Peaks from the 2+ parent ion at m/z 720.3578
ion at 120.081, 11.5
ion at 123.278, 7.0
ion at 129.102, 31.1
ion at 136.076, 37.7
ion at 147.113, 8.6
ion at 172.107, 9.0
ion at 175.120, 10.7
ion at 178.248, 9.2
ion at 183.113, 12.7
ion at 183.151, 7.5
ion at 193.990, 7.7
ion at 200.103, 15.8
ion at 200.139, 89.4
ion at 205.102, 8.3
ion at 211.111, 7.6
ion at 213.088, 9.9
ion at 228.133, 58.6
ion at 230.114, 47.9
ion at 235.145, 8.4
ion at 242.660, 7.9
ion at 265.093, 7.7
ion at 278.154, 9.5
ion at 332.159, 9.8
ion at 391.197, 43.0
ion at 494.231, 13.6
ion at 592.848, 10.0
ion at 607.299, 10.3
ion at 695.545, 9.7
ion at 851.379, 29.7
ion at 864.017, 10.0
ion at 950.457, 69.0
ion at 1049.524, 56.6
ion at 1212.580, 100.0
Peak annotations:
- 129.102: y1-H2O
- 136.076: imm. Y
- 147.113: y1
- 200.139: a2
- 211.111: b2-NH3
- 228.133: b2
- 278.154: y2
- 391.197: b3
- 494.231: y4
- 851.379: y7
- 950.457: y8
- 1049.524: y9
- 1212.580: y10
Top hit: NLYVVN(deam)EISEMK [95%]
Modified residues: deamidation on N6
Mass error: -0.2 ppm
Matched intensity: 71%
Cleavages seen: 7 of 11

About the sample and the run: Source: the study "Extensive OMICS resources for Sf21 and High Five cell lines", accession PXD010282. Species in the dataset: Spodoptera frugiperda and Trichoplusia ni. Recorded for this sample: strain: High Five; material: cells; extract: tryptic peptides, high pH reversed-phase prefractionated; method: MaxQuant Andromeda peak list, HCD FTMS. Proteins were cut into peptides with trypsin. Fragment peaks have been charge-reduced to 1+ wherever their charge could be determined.